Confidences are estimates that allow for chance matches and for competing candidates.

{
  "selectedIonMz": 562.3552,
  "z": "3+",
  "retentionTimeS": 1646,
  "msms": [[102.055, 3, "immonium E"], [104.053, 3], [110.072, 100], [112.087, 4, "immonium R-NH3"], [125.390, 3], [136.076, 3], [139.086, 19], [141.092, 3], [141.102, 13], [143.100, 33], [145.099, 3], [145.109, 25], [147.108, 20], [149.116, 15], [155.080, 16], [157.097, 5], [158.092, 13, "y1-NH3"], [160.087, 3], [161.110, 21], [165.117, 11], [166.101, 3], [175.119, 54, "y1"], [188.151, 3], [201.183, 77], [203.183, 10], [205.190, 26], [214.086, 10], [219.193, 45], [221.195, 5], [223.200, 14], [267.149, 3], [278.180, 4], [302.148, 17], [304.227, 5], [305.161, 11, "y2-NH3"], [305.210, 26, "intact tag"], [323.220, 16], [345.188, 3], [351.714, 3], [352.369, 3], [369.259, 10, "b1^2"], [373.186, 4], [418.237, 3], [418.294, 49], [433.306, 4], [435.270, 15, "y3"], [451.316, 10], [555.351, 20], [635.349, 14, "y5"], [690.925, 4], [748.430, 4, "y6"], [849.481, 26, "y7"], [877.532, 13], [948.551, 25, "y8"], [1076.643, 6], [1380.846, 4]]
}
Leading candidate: (+304.21)-K(+304.21)VTIAELFR 0.99
Modified residues: an iTRAQ 8-plex tag on the N-terminus and an iTRAQ 8-plex tag on K1
Elemental formula: C64[13C]14H133N19[15N]2O19
Calculated mass: 1684.0497 Da
Precursor error: -3.5 ppm
Matched intensity: 24%
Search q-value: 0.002
Source protein: Solute carrier family 2 member 3a (A0A3Q1GUN2)
Protein positions: 194-202
Precursor neutral mass: 1684.044 Da
Order not fixed by the main ion series: A5-E6, L7-F8

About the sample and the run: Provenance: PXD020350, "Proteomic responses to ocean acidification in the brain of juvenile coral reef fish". The sample under study is from Acanthochromis polyacanthus. Sample details: material: whole brain; time: juvenile, 5 weeks old; extract: protein, tryptic peptides, SCX fractionated; mixed channels: control and elevated CO2 (short-term, long-term, inter-generational) for sensitive and tolerant parental phenotypes. The proteins underwent trypsin digestion. Spectra were acquired on Q Exactive HF.